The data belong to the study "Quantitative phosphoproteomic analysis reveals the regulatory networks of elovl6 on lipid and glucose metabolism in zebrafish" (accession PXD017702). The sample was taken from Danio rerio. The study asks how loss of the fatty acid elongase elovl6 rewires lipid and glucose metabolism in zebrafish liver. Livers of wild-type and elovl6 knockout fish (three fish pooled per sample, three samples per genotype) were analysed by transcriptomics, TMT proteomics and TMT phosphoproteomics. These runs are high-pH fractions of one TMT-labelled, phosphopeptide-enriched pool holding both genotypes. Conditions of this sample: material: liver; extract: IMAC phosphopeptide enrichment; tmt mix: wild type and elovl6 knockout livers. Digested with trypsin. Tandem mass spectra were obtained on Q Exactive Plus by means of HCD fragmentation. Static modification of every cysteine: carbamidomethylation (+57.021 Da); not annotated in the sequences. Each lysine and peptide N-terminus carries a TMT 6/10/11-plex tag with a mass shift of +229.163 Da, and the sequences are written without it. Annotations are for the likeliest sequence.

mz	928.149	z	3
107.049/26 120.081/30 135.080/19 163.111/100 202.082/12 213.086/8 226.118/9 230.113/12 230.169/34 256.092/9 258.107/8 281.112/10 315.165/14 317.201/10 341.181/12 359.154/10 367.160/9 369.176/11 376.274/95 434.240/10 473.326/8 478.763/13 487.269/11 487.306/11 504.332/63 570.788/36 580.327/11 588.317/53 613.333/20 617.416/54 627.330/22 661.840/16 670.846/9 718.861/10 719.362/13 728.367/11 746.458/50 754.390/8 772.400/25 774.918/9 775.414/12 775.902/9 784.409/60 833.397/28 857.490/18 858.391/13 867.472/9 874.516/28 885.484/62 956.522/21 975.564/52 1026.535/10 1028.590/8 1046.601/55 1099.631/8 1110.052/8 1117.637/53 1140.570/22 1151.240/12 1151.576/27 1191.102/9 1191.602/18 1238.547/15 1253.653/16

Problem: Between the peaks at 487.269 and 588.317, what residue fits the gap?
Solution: The interval measures 101.048 and matches threonine (T), residue mass 101.048.

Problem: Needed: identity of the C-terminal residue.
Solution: Lysine [K].

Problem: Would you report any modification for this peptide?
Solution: Yes (phosphorylation on S8).

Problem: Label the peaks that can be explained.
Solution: {"202.082": "int. SN", "230.113": "int. QT", "230.169": "intact tag", "258.107": "int. QE", "315.165": "int. ISN", "359.154": "int. TQE", "376.274": "y1", "487.269": "b2", "487.306": "y2-NH3", "504.332": "y2", "588.317": "b3", "617.416": "y3", "746.458": "y4", "754.390": "b5-H2O", "772.400": "b5", "857.490": "y5-NH3", "867.472": "b6-H2O", "874.516": "y5", "885.484": "b6", "956.522": "b7", "975.564": "y6", "1028.590": "y7-H2O", "1046.601": "y7", "1099.631": "y8-H2O", "1117.637": "y8", "1140.570": "b9-H3PO4", "1238.547": "b9", "1253.653": "b10-H3PO4"}

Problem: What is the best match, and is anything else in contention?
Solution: EQTPSIAS[Phospho]DISNLAATQELQK
Est. probability: 0.99
Alternative assignments: -